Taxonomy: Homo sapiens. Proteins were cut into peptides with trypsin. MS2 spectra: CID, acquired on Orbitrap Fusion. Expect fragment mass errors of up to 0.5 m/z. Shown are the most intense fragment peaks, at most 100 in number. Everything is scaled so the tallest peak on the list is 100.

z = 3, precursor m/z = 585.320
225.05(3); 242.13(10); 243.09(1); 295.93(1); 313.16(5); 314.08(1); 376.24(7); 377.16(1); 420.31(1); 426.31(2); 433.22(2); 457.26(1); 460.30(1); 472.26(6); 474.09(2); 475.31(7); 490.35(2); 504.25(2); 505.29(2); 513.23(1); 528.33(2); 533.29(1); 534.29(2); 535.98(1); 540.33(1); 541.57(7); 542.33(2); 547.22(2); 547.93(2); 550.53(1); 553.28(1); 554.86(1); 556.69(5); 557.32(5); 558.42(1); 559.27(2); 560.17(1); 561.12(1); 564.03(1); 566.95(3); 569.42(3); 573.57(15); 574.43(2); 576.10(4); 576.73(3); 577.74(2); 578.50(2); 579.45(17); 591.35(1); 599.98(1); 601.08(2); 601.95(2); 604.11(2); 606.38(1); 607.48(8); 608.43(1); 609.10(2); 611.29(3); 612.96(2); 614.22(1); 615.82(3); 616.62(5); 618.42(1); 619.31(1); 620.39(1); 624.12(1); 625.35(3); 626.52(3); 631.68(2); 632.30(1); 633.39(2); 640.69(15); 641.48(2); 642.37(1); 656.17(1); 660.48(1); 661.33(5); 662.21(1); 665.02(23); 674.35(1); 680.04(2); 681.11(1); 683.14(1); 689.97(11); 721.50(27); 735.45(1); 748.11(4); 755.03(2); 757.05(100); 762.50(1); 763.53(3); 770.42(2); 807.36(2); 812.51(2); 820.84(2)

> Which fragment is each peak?
y1+ = 376.24 | y3+ = 626.52 | y8++ = 607.48 | y9++ = 665.02 | y10++ = 721.50 | y11++ = 757.05 | b2+ = 242.13 | b3+ = 313.16 | b4+ = 426.31 | b12++ = 689.97 | b2-NH3+ = 225.05 | prec-H2O+++ = 579.45 | y1+ 13C = 377.16

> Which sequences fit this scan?
LQALDTGWNELHK[+229.1629] [confident, 99%]